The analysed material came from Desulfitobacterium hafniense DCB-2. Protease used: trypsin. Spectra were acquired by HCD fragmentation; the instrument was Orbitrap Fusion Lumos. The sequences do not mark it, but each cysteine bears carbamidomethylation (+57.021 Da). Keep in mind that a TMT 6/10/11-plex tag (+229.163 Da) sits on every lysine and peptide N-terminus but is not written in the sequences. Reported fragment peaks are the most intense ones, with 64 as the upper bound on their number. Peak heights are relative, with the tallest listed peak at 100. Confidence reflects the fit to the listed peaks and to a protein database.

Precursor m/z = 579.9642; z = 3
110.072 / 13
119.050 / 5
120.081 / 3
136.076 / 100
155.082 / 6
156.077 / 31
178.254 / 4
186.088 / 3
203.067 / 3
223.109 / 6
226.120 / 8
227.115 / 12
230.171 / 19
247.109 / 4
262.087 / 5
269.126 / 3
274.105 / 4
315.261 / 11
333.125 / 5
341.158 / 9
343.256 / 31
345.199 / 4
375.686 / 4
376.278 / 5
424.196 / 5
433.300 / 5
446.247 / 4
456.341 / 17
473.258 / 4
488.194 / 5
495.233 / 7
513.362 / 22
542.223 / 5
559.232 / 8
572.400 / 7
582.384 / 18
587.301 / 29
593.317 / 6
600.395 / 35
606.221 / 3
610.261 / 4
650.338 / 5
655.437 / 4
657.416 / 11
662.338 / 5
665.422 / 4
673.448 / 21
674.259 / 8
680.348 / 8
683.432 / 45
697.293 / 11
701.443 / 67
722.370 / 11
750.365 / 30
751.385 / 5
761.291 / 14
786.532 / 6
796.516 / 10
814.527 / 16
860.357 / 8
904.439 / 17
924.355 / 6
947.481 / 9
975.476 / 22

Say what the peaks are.
156.077 [y1] | 227.115 [y2] | 341.158 [y3] | 488.194 [y4] | 559.232 [y5] | 674.259 [y6] | 761.291 [y7] | 924.355 [y8] | 343.256 [b1] | 456.341 [b2] | 513.362 [b3] | 600.395 [b4] | 701.443 [b5] | 814.527 [b6] | 424.196 [y4-CH4SO] | 495.233 [y5-CH4SO] | 610.261 [y6-CH4SO] | 697.293 [y7-CH4SO] | 860.357 [y8-CH4SO] | 582.384 [b4-H2O] | 683.432 [b5-H2O] | 796.516 [b6-H2O] | 315.261 [a1] | 572.400 [a4] | 673.448 [a5] | 786.532 [a6] | 186.088 [int. NA] | 203.067 [int. SD] | 262.087 [int. M[+15.9949]N] | 274.105 [int. SDA] | 333.125 [int. AM[+15.9949]N] | 110.072 [immonium H] | 136.076 [immonium Y] | 230.171 [intact tag]

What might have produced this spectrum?
1. IIGSTIYSDAM[+15.9949]NAH - 99%

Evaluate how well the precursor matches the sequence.
Using the theoretical m/z of 579.9608, one obtains an error of +5.8 ppm.

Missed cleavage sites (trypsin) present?
It has none.

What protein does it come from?
lipoate--protein ligase (Dhaf_2894, B8FYJ4), residues 271 to 284.

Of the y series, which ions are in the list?
y1, y2, y3, y4, y5, y6, y7 and y8.